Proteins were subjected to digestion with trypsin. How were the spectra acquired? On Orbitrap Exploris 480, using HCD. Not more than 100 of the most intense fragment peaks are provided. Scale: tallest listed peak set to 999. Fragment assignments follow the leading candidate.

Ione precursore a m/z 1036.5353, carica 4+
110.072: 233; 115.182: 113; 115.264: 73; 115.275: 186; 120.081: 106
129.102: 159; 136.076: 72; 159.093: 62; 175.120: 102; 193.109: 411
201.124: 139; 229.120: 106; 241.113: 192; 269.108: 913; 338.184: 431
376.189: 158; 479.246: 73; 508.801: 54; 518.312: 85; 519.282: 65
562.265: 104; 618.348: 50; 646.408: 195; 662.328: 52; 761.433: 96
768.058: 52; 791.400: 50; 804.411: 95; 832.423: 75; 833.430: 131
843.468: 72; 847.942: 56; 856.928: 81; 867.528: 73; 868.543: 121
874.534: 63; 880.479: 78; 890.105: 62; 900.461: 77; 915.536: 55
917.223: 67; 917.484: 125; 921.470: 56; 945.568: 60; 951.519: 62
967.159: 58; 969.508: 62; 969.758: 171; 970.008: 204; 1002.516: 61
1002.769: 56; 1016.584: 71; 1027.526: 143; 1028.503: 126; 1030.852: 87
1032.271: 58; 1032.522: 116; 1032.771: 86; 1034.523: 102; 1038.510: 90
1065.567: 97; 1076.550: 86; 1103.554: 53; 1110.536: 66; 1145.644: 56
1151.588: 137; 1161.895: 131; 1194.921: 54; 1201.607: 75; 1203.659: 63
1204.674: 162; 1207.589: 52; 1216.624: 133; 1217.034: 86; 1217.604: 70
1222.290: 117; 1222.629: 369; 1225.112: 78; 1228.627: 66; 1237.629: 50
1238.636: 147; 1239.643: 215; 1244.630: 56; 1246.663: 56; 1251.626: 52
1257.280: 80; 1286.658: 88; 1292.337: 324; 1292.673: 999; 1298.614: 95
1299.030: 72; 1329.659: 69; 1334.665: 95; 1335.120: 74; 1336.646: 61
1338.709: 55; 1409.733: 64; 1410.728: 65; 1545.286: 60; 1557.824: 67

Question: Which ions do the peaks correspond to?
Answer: 175.120 is y1 +R; 518.312 is y4 +PFV; 646.408 is y5 +K; 761.433 is y6 +D; 945.568 is y8 +AL; 1016.584 is y9 +A; 508.801 is y9(2+); 1145.644 is y10 +E; 1034.523 is y18(2+); 1151.588 is y20(2+) +PH; 768.058 is y20(3+); 1225.112 is y21(2+) +F; 1545.286 is y28(2+); 1222.290 is y33(3+); 1292.337 is y35(3+) +PL; 969.508 is y35(4+); 269.108 is b2 +HM; 479.246 is b4 +PL; 804.411 is b7 +PLD; 917.484 is b8 +I; 791.400 is b15(2+); 847.942 is b16(2+) +I; 921.470 is b17(2+) +F; 970.008 is b18(2+) +P; 1216.624 is y21-NH3(2+); 1207.589 is b12-H2O; 1336.646 is b13-NH3; 241.113 is a2; 1032.271 is parent-NH3(4+); 110.072 is imm. H; 120.081 is imm. F; 969.758 is y35(4+)+i; 1032.522 is parent-NH3(4+)+i; 1032.771 is parent-NH3(4+)+2i; 1222.629 is y33(3+)+i; 1292.673 is y35(3+)+i

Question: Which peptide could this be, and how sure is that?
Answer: HMPLPLDIHGGGQDLIFPHHENEIAQTEAALDKPFVR
Confidence: 99%